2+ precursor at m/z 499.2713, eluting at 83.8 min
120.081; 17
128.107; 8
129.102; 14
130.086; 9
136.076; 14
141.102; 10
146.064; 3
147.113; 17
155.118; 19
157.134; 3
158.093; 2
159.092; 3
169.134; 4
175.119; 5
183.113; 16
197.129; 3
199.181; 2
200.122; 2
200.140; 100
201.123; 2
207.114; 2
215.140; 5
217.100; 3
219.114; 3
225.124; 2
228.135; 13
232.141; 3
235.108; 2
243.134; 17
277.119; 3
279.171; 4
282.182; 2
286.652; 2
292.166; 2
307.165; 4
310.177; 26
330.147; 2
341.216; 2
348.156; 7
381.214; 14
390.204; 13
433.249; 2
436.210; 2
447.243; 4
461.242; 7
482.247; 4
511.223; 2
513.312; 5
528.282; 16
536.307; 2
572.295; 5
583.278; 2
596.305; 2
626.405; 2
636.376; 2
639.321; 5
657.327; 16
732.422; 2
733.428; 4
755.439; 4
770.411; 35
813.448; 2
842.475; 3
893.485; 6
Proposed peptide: NILEFAYK, probability 99%
Intensity explained: 71% | From protein: Microvitellogenin-like (A0A8R2DPG3) | Protein's organism: Bombyx mori | Order taken from the database: N1-I2
Labelled peaks:
- 200.140: a2
- 770.411: y6
- 310.177: y2
- 120.081: Imm-F
- 243.134: internal LE
- 147.113: y1
- 657.327: y5
- 528.282: y4
- 381.214: y3
- 136.076: Imm-Y
- 129.102: y1-H2O
- 390.204: internal LEF
- 228.135: b2
- 130.086: y1-NH3
- 348.156: internal EFA
- 461.242: internal LEFA
- 215.140: internal LE-CO
- 639.321: y5-H2O
- 277.119: internal EF
- 219.114: internal FA
- 292.166: y2-H2O
- 330.147: internal EFA-H2O
- 433.249: y7-H2O++
- 235.108: internal AY
- 341.216: b3
- 207.114: internal AY-CO
- 225.124: internal LE-H2O
- 511.223: internal EFAY

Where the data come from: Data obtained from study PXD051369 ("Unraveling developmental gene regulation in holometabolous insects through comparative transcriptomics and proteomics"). The sample analysed here came from Bombyx mori. Recorded for this sample: material: whole animal; time: pupa, day 3 post-pupation; stage: pupa. The enzyme used for digestion was trypsin. The instrument in this experiment was Orbitrap Exploris 480; ions were fragmented by HCD.